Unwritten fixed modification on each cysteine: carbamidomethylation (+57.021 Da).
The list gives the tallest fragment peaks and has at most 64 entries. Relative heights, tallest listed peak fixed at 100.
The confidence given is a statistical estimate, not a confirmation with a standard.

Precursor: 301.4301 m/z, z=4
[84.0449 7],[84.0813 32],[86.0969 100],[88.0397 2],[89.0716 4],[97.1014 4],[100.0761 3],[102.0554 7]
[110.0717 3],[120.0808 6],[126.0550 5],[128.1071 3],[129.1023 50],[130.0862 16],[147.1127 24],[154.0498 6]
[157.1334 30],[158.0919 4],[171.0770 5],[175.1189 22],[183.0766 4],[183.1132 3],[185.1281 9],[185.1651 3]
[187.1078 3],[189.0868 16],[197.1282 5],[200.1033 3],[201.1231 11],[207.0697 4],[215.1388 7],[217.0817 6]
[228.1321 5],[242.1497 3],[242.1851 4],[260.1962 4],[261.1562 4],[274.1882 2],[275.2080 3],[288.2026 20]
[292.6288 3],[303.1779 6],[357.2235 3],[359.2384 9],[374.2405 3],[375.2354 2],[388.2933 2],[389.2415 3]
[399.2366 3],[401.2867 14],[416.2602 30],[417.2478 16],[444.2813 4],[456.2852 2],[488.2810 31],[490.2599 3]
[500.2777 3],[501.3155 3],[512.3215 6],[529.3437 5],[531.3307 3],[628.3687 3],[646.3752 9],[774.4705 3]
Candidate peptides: {"VSELKEELKK": "high, 99%"}
Modifications: none
Elemental formula: C53H95N13O18
Calculated mass: 1201.6918 Da
Mass error: -0.4 ppm
Cleavages seen: 7 of 9
Source protein: Heterogeneous nuclear ribonucleoprotein U (Hnrnpu, Q8VEK3)
Location: 13-22
Taxon: Mus musculus
Observed mass: 1201.691 Da
What each peak is: [(147.1127, "y1 +K"), (275.2080, "y2 +K"), (388.2933, "y3 +L"), (646.3752, "y5 +EE"), (774.4705, "y6 +K"), (444.2813, "y7 2+ +L"), (187.1078, "b2 +VS"), (129.1023, "y1-H2O"), (130.0862, "y1-NH3"), (628.3687, "y5-H2O"), (84.0449, "Imm-E-H2O"), (84.0813, "Imm-K-NH3"), (86.0969, "Imm-L/I"), (102.0554, "Imm-E")]

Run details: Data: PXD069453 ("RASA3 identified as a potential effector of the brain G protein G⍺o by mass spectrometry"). The sample analysed here came from Mus musculus. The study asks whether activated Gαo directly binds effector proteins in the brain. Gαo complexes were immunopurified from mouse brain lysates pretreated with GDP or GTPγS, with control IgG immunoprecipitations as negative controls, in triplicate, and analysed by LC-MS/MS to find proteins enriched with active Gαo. Experimental condition: material: whole brain lysate immunoprecipitate; treatment: control IgG IP; extract: gel plug in-gel tryptic digest. Digestion: trypsin. MS/MS on Q Exactive Plus, fragmentation by HCD.